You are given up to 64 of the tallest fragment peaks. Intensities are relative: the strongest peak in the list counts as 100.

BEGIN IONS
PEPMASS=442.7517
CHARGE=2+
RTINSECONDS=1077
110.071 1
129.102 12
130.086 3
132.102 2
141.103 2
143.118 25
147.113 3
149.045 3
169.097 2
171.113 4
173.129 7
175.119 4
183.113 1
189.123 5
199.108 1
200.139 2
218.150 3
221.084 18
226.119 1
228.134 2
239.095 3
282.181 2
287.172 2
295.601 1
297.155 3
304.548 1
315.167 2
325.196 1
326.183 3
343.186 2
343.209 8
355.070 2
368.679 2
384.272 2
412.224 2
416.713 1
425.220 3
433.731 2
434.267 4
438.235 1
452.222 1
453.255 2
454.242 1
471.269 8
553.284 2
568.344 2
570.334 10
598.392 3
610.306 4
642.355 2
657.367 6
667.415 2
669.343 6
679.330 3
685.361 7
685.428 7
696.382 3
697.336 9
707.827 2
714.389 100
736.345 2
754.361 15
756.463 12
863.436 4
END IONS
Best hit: LGGSRGAPGL, uncertain / KGERGPAGL, outside chance
Neutral mass: 883.489 Da
Peak annotations (top candidate):
132.102: y1
141.103: internal AP-CO
143.118: a2
169.097: internal AP
171.113: b2
189.123: y2
200.139: a3
226.119: internal GAP
228.134: b3
297.155: b4-H2O
315.167: b4
453.255: b5-H2O
454.242: b5-NH3
471.269: b5
570.334: y6
657.367: y7
696.382: b8
714.389: y8
Further peaks fit a co-eluting peptide: KASPALVAK/2 at m/z 442.78, with y1 147.113, y2 218.150, b3 287.172, b6 568.344, y6 598.392, b7 667.415, y7 685.428, y8 756.463

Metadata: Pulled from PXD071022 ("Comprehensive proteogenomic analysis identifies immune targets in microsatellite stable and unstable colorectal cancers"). Taxon: Homo sapiens. Undigested sample; no protease applied. What were the spectra measured on? Orbitrap Ascend.